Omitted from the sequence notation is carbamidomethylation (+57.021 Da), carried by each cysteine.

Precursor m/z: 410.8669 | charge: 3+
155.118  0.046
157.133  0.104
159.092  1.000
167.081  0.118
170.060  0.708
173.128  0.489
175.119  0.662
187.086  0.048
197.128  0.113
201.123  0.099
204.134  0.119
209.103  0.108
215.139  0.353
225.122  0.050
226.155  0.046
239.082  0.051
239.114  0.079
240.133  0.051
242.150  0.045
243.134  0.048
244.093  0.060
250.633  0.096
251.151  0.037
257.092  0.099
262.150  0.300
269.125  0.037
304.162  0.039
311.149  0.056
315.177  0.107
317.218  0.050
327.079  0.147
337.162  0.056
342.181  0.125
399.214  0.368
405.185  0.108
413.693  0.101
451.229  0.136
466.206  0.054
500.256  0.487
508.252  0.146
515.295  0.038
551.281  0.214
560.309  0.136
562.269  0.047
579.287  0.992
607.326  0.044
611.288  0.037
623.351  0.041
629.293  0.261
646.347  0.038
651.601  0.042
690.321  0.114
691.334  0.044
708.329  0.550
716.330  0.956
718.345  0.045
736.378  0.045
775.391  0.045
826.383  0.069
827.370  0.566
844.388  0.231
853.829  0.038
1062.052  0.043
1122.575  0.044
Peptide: WSLQSETHSR
Match confidence: confident, 99%
Modifications: none; Molecular formula: C52H79N17O18; Calculated mass: 1229.5789 Da; Precursor mass error: -0.0 ppm; Bond coverage: 7 of 9; Observed mass: 1229.579 Da
Explained peaks:
| m/z | ion |
|---|---|
| 159.092 | immonium W |
| 173.128 | int(SL-CO) |
| 175.119 | y1 |
| 201.123 | int(SL) |
| 239.114 | int(TH) |
| 242.150 | int(LQ) |
| 250.633 | y4^2 |
| 262.150 | y2 |
| 399.214 | y3 |
| 405.185 | parent-NH3^3 |
| 413.693 | y7-H2O^2 |
| 500.256 | y4 |
| 611.288 | y5-H2O |
| 629.293 | y5 |
| 716.330 | y6 |
| 826.383 | y7-H2O |
| 827.370 | y7-NH3 |
| 844.388 | y7 |

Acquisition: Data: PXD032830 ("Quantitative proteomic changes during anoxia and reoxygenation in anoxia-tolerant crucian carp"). The sample: organism: Carassius carassius. Peptides were generated by digestion with trypsin. Note that the instrument was Q Exactive.